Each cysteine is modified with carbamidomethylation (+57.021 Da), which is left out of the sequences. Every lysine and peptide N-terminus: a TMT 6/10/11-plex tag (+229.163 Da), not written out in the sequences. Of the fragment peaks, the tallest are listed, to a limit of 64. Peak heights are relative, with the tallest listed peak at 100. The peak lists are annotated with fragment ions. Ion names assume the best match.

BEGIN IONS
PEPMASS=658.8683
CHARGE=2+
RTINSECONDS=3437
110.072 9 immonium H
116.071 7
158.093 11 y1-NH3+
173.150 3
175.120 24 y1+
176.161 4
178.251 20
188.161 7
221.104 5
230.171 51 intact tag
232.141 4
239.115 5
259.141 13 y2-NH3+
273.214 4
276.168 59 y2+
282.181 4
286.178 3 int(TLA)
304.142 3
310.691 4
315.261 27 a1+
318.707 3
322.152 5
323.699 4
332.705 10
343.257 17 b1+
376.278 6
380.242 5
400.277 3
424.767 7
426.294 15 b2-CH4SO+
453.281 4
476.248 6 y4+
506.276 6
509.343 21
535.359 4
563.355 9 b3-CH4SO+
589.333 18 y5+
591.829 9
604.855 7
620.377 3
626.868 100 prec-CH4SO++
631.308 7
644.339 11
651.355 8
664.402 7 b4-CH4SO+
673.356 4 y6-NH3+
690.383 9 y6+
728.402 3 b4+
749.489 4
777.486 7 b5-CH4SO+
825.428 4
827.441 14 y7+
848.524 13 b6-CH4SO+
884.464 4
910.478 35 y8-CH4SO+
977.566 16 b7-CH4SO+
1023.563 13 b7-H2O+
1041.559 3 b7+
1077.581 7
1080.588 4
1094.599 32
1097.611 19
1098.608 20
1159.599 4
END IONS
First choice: LM(ox)HTLAETR (confidence 98%)
Mods: oxidation on M2
Precursor error: +7.5 ppm
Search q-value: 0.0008
Protein's organism: Desulfitobacterium hafniense
Peptide ends: one end was not made by the enzyme
Residues the ladder does not order: A6-E7

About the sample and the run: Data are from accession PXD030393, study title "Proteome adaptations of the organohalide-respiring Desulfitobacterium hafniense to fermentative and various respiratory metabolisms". The sample was taken from Desulfitobacterium hafniense DCB-2. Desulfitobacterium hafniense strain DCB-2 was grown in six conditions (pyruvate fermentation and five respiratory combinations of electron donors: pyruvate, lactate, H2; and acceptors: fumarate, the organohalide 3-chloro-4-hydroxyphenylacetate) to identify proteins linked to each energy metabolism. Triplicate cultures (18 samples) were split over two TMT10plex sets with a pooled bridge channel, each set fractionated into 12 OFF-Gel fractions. The sample: strain: DCB-2; material: cells; extract: OFF-Gel peptide fraction; fraction: 09. enzyme=trypsin. Instrument: Orbitrap Fusion Lumos, HCD.